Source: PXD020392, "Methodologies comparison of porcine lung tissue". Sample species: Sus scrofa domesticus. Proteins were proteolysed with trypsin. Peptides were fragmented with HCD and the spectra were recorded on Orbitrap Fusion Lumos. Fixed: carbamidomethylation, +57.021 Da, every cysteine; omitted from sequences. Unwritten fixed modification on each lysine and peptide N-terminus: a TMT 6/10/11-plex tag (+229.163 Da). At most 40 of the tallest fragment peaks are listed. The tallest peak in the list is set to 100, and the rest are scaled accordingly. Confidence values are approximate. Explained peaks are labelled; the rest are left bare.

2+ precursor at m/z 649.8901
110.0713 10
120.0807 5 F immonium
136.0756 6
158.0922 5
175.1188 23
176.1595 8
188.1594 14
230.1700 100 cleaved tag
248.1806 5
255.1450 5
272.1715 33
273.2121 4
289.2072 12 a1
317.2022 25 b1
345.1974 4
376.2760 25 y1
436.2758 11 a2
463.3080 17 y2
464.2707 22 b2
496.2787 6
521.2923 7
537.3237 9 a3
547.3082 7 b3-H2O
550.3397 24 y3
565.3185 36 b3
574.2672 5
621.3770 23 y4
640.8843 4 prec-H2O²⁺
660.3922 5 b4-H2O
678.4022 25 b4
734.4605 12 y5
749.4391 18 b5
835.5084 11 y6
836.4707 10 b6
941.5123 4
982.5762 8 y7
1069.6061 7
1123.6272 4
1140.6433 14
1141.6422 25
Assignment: SFTLASSK
ID confidence: confident, 99%
Modifications: only the fixed ones
Chemical formula: C53[13C]8H101N11[15N]2O17
Calculated monoisotopic mass: 1297.7647 Da
Intensity explained: 69%
Cleavages seen: 7 of 7
Observed mass: 1297.766 Da
Order taken from the database: none